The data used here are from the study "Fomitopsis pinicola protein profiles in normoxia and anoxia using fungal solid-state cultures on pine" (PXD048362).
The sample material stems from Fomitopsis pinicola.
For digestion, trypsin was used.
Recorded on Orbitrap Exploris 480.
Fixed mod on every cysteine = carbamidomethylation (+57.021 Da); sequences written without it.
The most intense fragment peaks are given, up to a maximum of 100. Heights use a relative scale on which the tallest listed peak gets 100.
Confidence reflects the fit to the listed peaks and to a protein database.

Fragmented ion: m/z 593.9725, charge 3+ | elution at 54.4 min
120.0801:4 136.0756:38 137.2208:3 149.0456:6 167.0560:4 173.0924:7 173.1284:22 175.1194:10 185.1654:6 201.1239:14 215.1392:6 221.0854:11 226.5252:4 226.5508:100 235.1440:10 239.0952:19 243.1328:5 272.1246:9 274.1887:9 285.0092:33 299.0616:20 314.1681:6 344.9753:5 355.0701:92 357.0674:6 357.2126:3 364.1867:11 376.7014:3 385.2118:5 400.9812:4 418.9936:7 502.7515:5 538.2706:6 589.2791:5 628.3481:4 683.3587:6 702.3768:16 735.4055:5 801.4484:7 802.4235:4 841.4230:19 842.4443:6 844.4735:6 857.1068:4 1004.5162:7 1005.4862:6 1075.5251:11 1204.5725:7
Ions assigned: [(136.0756, "Y immonium"), (173.1284, "a2+"), (841.4230, "y8+"), (201.1239, "b2+"), (364.1867, "b3+"), (1075.5251, "y10+"), (175.1194, "y1+"), (1204.5725, "y11+"), (538.2706, "y10++"), (683.3587, "y6+"), (502.7515, "y9++")]
What it could be:
1. SLYVIEAYGTGSHLNR - very strong, 99%
Calculated mass: 1778.8951 Da
Mass error: +0.3 ppm
Cleavages seen: 8 of 15
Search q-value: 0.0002
Neutral mass: 1778.896 Da
Residues whose order the peaks leave open: S1-L2, V4-I5, G9-T10, G11-N15